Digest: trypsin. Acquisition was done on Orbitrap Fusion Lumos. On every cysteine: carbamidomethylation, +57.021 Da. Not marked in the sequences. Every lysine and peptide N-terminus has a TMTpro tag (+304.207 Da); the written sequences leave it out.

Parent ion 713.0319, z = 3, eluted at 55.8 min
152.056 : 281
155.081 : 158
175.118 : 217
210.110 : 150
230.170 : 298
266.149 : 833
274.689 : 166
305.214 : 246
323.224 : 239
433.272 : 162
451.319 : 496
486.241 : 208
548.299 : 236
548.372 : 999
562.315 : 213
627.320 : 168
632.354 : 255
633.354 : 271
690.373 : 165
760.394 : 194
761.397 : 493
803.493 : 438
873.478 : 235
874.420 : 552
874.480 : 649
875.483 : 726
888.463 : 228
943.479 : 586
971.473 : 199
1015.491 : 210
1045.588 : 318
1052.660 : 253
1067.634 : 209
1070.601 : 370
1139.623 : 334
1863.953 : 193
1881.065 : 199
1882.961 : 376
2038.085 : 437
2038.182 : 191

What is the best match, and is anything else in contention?
QEAGDS(+79.97)PPPAPGTPK
Estimated probability: 99%
Other contenders: none

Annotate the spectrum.
266.149 internal PPA | 274.689 y2++ | 305.214 cleaved tag | 433.272 b1 | 451.319 y1 | 548.372 y2 | 562.315 b2 | 633.354 b3 | 690.373 b4 | 803.493 y5 | 874.420 b6-H3PO4 | 971.473 b7-H3PO4

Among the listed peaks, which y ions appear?
y1, y2 and y5.

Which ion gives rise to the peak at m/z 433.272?
For m/z 433.272, the assignment is b1: the first residue (Q), charge 1+.

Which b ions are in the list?
b1, b2, b3 and b4.

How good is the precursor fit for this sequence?
Theory gives m/z 713.0323; the error is then -0.5 ppm.